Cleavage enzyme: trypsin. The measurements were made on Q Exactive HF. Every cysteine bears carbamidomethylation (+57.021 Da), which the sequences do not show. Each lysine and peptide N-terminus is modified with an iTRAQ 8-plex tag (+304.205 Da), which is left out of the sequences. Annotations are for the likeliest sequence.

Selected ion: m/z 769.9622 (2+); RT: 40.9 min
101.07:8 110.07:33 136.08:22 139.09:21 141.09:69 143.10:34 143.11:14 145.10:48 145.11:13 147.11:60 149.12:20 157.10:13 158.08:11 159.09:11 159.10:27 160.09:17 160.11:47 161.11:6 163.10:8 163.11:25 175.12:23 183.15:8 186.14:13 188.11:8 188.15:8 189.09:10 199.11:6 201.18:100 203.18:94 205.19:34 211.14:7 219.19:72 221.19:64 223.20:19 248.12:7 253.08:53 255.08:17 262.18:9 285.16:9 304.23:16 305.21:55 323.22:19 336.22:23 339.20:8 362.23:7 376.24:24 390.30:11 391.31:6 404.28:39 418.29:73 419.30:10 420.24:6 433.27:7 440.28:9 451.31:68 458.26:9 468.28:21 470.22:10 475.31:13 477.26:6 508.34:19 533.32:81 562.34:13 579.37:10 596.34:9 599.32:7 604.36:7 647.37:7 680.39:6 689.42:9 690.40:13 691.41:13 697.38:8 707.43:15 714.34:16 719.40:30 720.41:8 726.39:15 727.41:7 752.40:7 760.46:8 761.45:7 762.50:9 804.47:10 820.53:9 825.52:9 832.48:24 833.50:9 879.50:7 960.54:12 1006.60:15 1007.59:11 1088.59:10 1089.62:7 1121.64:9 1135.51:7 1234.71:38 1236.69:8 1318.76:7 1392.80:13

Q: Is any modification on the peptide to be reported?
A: No modifications to list.

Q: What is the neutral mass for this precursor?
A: 1537.910 Da, which is the difference m/z − 1.00728 multiplied by 2.

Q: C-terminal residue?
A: Residue: lysine (K).

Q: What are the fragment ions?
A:
451.31	y1 +K
579.37	y2 +Q
707.43	y3 +Q
820.53	y4 +I
1006.60	y5 +W
418.29	b1 +L
533.32	b2 +D
719.40	b3 +W
832.48	b4 +I
960.54	b5 +Q
1088.59	b6 +Q
562.34	y2-NH3
690.40	y3-NH3
390.30	a1
691.41	a3
761.45	p-NH3 2+
101.07	Q immonium
159.09	W immonium

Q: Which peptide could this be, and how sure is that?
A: LDWIQQK
Probability correct: 99%